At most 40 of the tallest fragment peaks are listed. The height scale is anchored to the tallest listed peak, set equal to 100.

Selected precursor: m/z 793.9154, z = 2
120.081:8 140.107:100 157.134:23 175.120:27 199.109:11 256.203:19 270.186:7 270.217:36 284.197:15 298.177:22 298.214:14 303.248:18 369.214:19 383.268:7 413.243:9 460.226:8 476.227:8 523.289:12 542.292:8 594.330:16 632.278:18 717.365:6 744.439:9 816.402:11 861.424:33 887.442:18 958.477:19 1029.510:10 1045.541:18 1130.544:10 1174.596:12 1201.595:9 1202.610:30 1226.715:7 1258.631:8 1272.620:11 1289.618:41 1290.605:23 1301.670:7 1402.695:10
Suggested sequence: K[+56.0262]LDEK[+56.0262]GSLQWDR [probable]
Modified residues: propionylation on K1 and propionylation on K5 | Calculated monoisotopic mass: 1585.8100 Da | Bond coverage: 8 of 11 | Source protein: 5'-nucleotidase domain-containing protein 2 (NT5DC2, Q9H857) | Organism: Homo sapiens | Stretches of unproven order: G6-S7, L8-Q9, W10-D11
Ions assigned: a1 at 157.134 | y1 at 175.120 | a2 at 270.217 | b2 at 298.214 | b3 at 413.243 | y3 at 476.227 | b4 at 542.292 | y5 at 717.365 | y7 at 861.424 | y8 at 1045.541 | y9 at 1174.596 | y10 at 1289.618 | y11 at 1402.695

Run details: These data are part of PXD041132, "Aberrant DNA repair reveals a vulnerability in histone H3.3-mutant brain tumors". Organism of origin: Homo sapiens. Sample conditions: strain: U2OS; material: cells (histone gel bands from total extract). Digestion protease: trypsin. The measurements used Q Exactive HF as the mass spectrometer and HCD for fragmentation.